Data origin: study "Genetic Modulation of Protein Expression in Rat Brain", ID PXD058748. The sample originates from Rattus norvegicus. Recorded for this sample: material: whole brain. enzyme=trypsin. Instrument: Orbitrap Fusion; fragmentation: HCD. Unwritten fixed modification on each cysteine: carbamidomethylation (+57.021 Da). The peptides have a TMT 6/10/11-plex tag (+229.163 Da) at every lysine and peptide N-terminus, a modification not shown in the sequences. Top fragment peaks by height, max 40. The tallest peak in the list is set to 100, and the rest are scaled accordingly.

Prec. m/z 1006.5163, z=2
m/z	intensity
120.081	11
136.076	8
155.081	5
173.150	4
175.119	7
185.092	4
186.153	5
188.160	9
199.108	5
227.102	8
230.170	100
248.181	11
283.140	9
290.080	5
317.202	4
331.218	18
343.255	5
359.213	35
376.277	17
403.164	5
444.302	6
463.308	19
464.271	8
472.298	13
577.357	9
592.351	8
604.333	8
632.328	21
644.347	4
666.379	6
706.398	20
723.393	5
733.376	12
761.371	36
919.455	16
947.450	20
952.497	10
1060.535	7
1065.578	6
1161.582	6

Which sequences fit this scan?
ELCEWLTQMESK - 0.99

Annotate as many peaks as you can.
tag ion: 230.170
int. CE: 290.080
a1: 331.218
b1: 359.213
y1: 376.277
int. LCE: 403.164
a2: 444.302
y2: 463.308
b2: 472.298
y3: 592.351
a3: 604.333
b3: 632.328
y4: 723.393
a4: 733.376
b4: 761.371
a5: 919.455
b5: 947.450
y6: 952.497
b6: 1060.535
y7: 1065.578
b7: 1161.582

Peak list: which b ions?
b1, b2, b3, b4, b5, b6 and b7.

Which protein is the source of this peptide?
Spectrin repeat containing nuclear envelope protein 1 (Syne1, A0ABK0LEP2), residues 7794 to 7805 (shared; other genes: 1).